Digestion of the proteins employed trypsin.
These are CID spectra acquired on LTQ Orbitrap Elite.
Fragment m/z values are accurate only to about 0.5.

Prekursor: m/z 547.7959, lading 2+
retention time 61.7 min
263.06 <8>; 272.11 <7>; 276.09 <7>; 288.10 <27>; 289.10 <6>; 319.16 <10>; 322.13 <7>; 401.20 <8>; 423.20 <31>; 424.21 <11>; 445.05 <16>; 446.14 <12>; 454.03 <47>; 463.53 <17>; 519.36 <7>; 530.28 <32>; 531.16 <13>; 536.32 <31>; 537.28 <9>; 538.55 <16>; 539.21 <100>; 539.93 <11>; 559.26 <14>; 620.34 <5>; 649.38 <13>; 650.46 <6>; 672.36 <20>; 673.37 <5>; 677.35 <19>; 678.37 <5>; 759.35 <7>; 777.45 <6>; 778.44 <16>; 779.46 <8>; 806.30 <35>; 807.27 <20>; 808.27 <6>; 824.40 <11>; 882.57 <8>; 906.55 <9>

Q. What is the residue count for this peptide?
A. 9 residues long.

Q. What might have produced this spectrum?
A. {"STQEIIFTR": "very strong, 99%"}

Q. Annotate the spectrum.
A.
| m/z | ion |
|---|---|
| 276.09 | y2 |
| 423.20 | y3 |
| 424.21 | y3 iso1 |
| 454.03 | y7^2+ |
| 519.36 | y4-17 |
| 536.32 | y4 |
| 537.28 | y4 iso1 |
| 539.21 | p-18^2+ |
| 559.26 | b5 |
| 649.38 | y5 |
| 650.46 | y5 iso1 |
| 672.36 | b6 |
| 673.37 | b6 iso1 |
| 778.44 | y6 |
| 779.46 | y6 iso1 |
| 906.55 | y7 |

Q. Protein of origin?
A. Cysteine desulfurase (HNR31_002444, A0A7V9Z800), residues 82 to 90.